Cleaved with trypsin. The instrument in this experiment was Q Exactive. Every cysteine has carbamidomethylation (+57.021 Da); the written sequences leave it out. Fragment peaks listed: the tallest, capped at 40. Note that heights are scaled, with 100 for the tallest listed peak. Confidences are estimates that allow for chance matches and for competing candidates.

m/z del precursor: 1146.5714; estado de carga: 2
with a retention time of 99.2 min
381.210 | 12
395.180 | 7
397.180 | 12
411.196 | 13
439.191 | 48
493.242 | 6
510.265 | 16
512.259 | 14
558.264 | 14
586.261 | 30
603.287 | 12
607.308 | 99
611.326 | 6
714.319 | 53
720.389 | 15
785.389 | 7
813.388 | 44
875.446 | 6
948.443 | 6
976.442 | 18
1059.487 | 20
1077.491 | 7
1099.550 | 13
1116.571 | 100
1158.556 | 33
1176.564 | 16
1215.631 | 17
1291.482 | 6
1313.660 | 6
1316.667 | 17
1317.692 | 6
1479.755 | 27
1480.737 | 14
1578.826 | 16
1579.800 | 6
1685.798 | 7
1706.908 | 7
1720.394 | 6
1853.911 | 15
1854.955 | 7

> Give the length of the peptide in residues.
20 amino acid residues.

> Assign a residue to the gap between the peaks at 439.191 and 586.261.
The step is 147.070; phenylalanine (F) has residue mass 147.068 and matches it.

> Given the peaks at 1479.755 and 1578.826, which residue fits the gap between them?
Gap 99.071: valine (V), residue mass 99.068.

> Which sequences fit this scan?
* SDVHFQVYTVPANNLPESFK (confident, 99%)

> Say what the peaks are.
1116.57  y10
607.31  y5
714.32  b6
439.19  b4
813.39  b7
1158.56  b10-H2O
586.26  b5
1479.76  y13
1059.49  b9-H2O
976.44  b8
1215.63  y11
1316.67  y12
510.27  y4
1176.56  b10
1578.83  y14
720.39  y6
1853.91  y16
512.26  internal-VHFQ
558.26  a5
1099.55  y10-NH3
411.20  a4
397.18  internal-PANN
381.21  y3
785.39  a7
1077.49  b9
1706.91  y15
1685.80  b15